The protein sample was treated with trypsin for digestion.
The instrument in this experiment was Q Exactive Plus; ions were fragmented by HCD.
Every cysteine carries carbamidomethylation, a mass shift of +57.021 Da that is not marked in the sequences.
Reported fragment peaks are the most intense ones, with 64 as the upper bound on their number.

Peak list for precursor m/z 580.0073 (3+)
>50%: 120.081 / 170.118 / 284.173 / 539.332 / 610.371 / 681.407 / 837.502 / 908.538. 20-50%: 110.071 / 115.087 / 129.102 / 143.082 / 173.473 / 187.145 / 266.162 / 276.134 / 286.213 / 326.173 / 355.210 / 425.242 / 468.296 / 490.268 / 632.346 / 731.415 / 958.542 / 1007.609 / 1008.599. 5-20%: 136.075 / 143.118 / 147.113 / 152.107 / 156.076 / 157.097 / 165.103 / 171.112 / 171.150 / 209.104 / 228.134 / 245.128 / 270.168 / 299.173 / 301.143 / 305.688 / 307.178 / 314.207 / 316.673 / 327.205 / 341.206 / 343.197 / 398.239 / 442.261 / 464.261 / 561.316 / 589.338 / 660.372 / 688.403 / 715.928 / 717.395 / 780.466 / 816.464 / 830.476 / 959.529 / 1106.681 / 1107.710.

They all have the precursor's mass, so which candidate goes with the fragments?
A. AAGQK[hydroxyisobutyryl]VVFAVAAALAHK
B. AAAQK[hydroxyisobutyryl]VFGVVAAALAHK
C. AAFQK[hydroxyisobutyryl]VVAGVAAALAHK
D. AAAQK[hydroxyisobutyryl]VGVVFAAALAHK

Selected: C, AAFQK[hydroxyisobutyryl]VVAGVAAALAHK. Series b and y, matched ions: 13 for A, 13 for B, 21 for C and 11 for D.

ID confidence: fairly high, 90%
Annotated peaks:
y1 147.113
y2 284.173
y3 355.210
y4 468.296
y5 539.332
y5^2 270.168
y6 610.371
y6^2 305.688
y7 681.407
y7^2 341.206
y8 780.466
y9 837.502
y10 908.538
y11 1007.609
y12 1106.681
b2 143.082
b5 632.346
b5^2 316.673
b6 731.415
b7 830.476
b9 958.542
y1-H2O 129.102
y2-H2O 266.162
b8-H2O^2 442.261
a2 115.087
internal VA-CO 143.118
internal GV 157.097
internal VA 171.112
internal AH 209.104
internal VAG 228.134
internal FQ 276.134
internal K[hydroxyisobutyryl]V-CO 286.213
internal AGVA 299.173
internal K[hydroxyisobutyryl]V 314.207
internal VVAG 327.205
internal QK[hydroxyisobutyryl] 343.197
internal FQK[hydroxyisobutyryl] 490.268
internal FQK[hydroxyisobutyryl]V 589.338
H immonium 110.071
F immonium 120.081